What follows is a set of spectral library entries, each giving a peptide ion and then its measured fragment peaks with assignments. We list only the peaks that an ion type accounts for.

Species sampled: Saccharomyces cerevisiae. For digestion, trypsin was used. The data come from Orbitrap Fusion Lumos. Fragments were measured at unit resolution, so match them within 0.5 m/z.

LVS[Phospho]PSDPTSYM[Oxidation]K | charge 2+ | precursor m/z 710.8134
129.22 539 "y1-H2O+"
136.18 256 "imm Y"
147.15 283 "y1+"
185.18 1000 "a2+"
213.18 296 "b2+"
282.26 382 "b3-H3PO4+"
294.16 432 "y2+"
380.15 230 "b3+"
457.23 186 "y3+"
521.28 291 "y9++"
555.77 547 "y10-H3PO4++"
581.34 286 "b6-H3PO4+"
678.33 647 "b7-H3PO4+"
742.41 808 "y6+"
743.32 181 "y6+ 13C"
857.27 263 "y7+"
944.50 236 "y8+"
P(correct): 98%

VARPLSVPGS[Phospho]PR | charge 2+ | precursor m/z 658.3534
175.12 35 "y1+"
272.19 165 "y2+"
327.23 56 "b3+"
495.25 30 "y5-H3PO4+"
520.19 26 "b5-NH3+"
609.56 1000 "p-H3PO4++"
695.38 20 "a7+"
723.40 43 "b7+"
891.46 49 "y9-H3PO4+"
946.56 120 "b10-H3PO4+"
947.49 55 "b10-H3PO4+ 13C"
1043.59 17 "b11-H3PO4+"
P(correct): 99%